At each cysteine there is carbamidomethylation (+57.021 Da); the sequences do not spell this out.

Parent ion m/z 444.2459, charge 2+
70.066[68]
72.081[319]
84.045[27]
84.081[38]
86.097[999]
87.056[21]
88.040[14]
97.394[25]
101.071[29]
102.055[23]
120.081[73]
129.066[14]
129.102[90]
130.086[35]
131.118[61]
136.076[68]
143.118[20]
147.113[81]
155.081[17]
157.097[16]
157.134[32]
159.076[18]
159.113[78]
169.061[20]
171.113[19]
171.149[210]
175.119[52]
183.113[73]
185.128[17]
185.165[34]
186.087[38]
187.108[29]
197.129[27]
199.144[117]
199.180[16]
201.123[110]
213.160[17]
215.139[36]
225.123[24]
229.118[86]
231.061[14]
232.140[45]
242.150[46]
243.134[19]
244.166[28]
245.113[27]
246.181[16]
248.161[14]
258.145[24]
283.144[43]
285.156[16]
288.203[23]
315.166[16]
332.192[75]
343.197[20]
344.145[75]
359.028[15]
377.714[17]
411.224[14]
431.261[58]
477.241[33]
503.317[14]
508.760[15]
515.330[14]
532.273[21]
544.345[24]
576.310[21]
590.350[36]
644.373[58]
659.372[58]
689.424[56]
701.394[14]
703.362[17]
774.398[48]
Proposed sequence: LDDIVGQK
Match confidence: very high, 99%
Explained intensity: 57%
Backbone bonds with an ion: 6 of 7
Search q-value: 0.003
Protein's organism: Porites lobata
Neutral mass: 886.477 Da
Ion assignments: 72.081 immonium V | 84.045 immonium Q-NH3 | 84.081 immonium K-NH3 | 86.097 immonium L/I | 88.040 immonium D | 101.071 immonium Q | 129.102 y1-H2O | 130.086 y1-NH3 | 147.113 y1 | 157.097 internal VG | 185.165 internal IV-CO | 186.087 internal GQ | 201.123 a2 | 213.160 internal IV | 229.118 b2 | 231.061 internal DD | 258.145 y2-NH3 | 285.156 internal VGQ | 315.166 y3-NH3 | 332.192 y3 | 344.145 b3 | 431.261 y4 | 544.345 y5 | 659.372 y6 | 774.398 y7

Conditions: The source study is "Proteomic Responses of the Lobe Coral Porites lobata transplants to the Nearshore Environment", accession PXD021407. The sample comes from Porites lobata. Recorded for this sample: material: coral fragment; extract: host S9 post-mitochondrial protein fraction, tryptic digest. Enzymatic digestion was performed using trypsin. The spectra come from Q Exactive, and fragmentation was by HCD.